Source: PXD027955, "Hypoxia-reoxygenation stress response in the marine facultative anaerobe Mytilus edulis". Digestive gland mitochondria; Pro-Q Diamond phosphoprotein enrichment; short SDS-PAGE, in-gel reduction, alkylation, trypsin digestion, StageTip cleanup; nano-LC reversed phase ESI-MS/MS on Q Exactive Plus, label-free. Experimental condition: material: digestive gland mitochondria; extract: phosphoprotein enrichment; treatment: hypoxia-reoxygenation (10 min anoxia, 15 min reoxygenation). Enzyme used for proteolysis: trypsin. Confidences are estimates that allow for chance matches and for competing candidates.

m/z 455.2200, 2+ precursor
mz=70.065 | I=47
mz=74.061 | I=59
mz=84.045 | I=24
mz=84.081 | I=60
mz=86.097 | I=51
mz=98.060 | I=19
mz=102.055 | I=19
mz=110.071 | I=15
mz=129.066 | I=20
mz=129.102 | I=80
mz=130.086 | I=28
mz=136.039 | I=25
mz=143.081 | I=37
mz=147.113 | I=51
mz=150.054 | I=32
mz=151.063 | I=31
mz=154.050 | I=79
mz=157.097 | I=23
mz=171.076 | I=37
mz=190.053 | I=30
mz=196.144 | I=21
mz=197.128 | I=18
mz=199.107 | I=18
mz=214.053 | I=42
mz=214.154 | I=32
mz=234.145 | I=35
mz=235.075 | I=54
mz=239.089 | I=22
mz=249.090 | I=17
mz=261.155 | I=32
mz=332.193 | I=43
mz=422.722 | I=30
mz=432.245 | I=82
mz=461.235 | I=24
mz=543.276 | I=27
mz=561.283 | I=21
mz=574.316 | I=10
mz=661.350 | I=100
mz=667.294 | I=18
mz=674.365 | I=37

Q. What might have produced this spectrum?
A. TM[Oxidation]SIEAGGK
Probability: 99%

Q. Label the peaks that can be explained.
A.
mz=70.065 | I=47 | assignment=?
mz=74.061 | I=59 | assignment=a1+
mz=84.045 | I=24 | assignment=E-H2O immonium
mz=84.081 | I=60 | assignment=K-NH3 immonium
mz=86.097 | I=51 | assignment=L/I immonium
mz=98.060 | I=19 | assignment=?
mz=102.055 | I=19 | assignment=E immonium
mz=110.071 | I=15 | assignment=?
mz=129.066 | I=20 | assignment=?
mz=129.102 | I=80 | assignment=y1-H2O+
mz=130.086 | I=28 | assignment=y1-NH3+
mz=136.039 | I=25 | assignment=?
mz=143.081 | I=37 | assignment=?
mz=147.113 | I=51 | assignment=y1+
mz=150.054 | I=32 | assignment=?
mz=151.063 | I=31 | assignment=?
mz=154.050 | I=79 | assignment=?
mz=157.097 | I=23 | assignment=?
mz=171.076 | I=37 | assignment=?
mz=190.053 | I=30 | assignment=?
mz=196.144 | I=21 | assignment=?
mz=197.128 | I=18 | assignment=?
mz=199.107 | I=18 | assignment=?
mz=214.053 | I=42 | assignment=?
mz=214.154 | I=32 | assignment=?
mz=234.145 | I=35 | assignment=?
mz=235.075 | I=54 | assignment=?
mz=239.089 | I=22 | assignment=?
mz=249.090 | I=17 | assignment=b2+
mz=261.155 | I=32 | assignment=y3+
mz=332.193 | I=43 | assignment=y4+
mz=422.722 | I=30 | assignment=?
mz=432.245 | I=82 | assignment=?
mz=461.235 | I=24 | assignment=y5+
mz=543.276 | I=27 | assignment=?
mz=561.283 | I=21 | assignment=?
mz=574.316 | I=10 | assignment=y6+
mz=661.350 | I=100 | assignment=y7+
mz=667.294 | I=18 | assignment=?
mz=674.365 | I=37 | assignment=?

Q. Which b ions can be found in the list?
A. b2.

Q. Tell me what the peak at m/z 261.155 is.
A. m/z 261.155 is due to y3+, that is, the last 3 residues (GGK), charge 1+.

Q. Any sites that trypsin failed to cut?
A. Missed cleavages: none.